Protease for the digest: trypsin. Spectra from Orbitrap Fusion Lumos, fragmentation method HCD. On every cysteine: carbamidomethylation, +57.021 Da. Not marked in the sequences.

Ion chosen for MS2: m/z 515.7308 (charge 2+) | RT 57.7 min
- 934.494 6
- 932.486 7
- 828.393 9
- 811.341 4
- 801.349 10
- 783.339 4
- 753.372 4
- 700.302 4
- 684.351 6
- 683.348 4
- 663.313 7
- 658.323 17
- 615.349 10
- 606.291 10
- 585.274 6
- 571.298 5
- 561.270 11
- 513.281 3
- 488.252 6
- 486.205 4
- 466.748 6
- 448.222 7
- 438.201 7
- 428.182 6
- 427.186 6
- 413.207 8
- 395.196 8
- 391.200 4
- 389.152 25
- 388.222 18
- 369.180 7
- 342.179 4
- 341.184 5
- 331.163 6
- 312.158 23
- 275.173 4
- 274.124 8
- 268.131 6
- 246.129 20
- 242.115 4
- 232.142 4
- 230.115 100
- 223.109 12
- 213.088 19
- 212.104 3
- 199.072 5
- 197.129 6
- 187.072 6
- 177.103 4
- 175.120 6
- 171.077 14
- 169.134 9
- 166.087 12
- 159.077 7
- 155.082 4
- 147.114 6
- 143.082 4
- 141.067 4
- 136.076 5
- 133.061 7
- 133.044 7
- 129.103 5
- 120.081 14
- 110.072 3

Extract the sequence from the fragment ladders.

The precursor m/z of 515.7308 at charge 2+ translates to a neutral mass of 1029.447 Da.

y ions in order from the C-terminus, measured from water plus a proton (19.018):
y1 133.061: +114.043 = N
y2 230.115: +97.054 = P
y3 331.163: +101.048 = T
Last y ion to MH+: 699.29 = unidentified residues

b ladder from the N-terminus, baseline proton = 1.007:
b2 274.124: +273.117 = a gap that could be C(+57.02) + L/I, or S + W
b3 389.152: +115.028 = D
b4 486.205: +97.053 = P
b5 585.274: +99.069 = V
b6 700.302: +115.028 = D
b7 801.349: +101.047 = T
From the last b ion up to MH+ less water: 211.09 = a gap that could be N + P

From these steps alone: [273.117 Da]DPVDTPN.

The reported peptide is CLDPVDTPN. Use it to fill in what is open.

- C[Carbamidomethyl]L: calculated 273.115, observed 273.117
The whole peptide comes to 1029.444 Da, against 1029.447 measured.

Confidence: firm, 99%
Peaks accounted for:
133.06: y1 +N
230.12: y2 +P
331.16: y3 +T
274.12: b2 +CL
389.15: b3 +D
486.21: b4 +P
585.27: b5 +V
700.30: b6 +D
801.35: b7 +T
212.10: y2-18
213.09: y2-17
428.18: y4-18
783.34: b7-18
133.04: a1
246.13: a2
312.16: int(DPV)
413.21: int(PVDT)
427.19: int(DPVD)